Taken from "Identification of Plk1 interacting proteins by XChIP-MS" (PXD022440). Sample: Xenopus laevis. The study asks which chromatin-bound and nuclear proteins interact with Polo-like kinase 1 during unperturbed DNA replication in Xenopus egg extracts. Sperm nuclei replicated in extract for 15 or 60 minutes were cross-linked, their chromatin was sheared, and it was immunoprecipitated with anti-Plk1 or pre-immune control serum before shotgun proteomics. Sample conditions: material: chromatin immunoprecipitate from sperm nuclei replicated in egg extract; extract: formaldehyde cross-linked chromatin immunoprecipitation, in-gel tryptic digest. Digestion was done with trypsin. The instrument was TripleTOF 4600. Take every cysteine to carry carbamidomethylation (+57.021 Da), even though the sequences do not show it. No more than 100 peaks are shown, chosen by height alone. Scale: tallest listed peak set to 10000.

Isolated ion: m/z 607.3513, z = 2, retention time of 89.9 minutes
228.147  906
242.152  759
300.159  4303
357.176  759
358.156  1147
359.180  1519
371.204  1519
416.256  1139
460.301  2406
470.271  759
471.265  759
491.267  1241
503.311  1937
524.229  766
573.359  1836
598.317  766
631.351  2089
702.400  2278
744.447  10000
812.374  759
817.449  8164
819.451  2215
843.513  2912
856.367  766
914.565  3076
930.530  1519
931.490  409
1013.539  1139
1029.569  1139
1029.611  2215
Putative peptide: ALDAVLQSQIR
Confidence: high
Modifications: none
Monoisotopic mass: 1212.6826 Da
Backbone bonds with an ion: 6 of 10
Source protein: U3 small nucleolar RNA-associated protein 15 homolog (utp15, Q7ZXZ2)
Location: 377-387
Taxon: Xenopus laevis
Peak labels: b3 at 300.159 | y3 at 416.256 | b5 at 470.271 | y5 at 631.351 | y6 at 744.447 | y7 at 843.513 | y9 at 1029.569